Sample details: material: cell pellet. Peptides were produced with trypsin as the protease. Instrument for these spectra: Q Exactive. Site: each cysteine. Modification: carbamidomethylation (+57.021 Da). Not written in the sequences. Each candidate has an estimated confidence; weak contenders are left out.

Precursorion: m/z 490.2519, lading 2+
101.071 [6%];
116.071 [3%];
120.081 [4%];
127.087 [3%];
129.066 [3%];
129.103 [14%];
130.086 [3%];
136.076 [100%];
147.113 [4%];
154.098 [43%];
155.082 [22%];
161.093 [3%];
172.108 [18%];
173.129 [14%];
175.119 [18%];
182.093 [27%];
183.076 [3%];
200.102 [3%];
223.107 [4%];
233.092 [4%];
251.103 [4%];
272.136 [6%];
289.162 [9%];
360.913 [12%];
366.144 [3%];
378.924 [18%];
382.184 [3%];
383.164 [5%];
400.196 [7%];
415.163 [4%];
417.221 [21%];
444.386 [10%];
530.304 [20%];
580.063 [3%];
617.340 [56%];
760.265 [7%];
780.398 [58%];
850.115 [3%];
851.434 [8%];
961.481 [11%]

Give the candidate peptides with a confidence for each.
QAYSIQNR, 99%

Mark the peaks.
y1 +R = 175.119; y2 +N = 289.162; y3 +Q = 417.221; y4 +I = 530.304; y5 +S = 617.340; y6 +Y = 780.398; y7 +A = 851.434; b2 +QA = 200.102; y2-NH3 = 272.136; y3-NH3 = 400.196; b2-H2O = 182.093; b2-NH3 = 183.076; a1 = 101.071; a2 = 172.108; YS-CO internal = 223.107; YS-H2O internal = 233.092; YS internal = 251.103; immonium Y = 136.076

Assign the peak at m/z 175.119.
At m/z 175.119: y1, corresponding to the last residue (R), charge 1+.

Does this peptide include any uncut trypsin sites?
None were missed.